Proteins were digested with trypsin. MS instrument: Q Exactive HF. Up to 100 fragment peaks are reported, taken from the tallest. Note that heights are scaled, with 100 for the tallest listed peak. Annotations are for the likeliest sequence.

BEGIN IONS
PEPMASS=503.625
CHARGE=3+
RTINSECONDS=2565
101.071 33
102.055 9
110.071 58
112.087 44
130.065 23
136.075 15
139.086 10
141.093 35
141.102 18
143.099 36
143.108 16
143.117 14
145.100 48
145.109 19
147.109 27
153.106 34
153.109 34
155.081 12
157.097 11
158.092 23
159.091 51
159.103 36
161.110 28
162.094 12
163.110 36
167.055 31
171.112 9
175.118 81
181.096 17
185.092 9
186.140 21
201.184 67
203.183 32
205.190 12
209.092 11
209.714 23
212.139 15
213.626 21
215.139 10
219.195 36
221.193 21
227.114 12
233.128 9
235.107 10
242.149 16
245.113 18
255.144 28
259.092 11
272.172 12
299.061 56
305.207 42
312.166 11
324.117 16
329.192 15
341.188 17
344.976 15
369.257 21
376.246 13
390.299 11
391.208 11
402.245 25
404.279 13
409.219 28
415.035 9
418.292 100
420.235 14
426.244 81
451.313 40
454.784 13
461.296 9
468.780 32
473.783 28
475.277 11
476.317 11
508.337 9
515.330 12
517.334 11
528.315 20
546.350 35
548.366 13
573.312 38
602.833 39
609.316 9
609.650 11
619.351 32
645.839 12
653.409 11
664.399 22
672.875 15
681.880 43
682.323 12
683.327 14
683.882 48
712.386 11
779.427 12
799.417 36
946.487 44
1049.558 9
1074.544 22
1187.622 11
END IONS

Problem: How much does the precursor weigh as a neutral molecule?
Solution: Using (m/z − 1.00728) × 3, the mass is 1507.853 Da.

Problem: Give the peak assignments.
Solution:
ion	m/z
y1	175.118
y2	272.172
y3	329.192
y4	426.244
y4++	213.626
y5	573.312
b1	418.292
b2	546.350
b5++	468.780
b8++	619.351
y1-NH3	158.092
y2-NH3	255.144
y3-NH3	312.166
y4-NH3	409.219
y6-NH3	712.386
y7-NH3	799.417
y8-NH3	946.487
y9-NH3	1074.544
a1	390.299
internal-FSR	391.208
imm. Q	101.071
imm. R-NH3	112.087

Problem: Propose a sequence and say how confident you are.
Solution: (itraq8)-LQFSRFPGPR (99%)

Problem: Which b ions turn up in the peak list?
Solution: b1, b2, b5 and b8.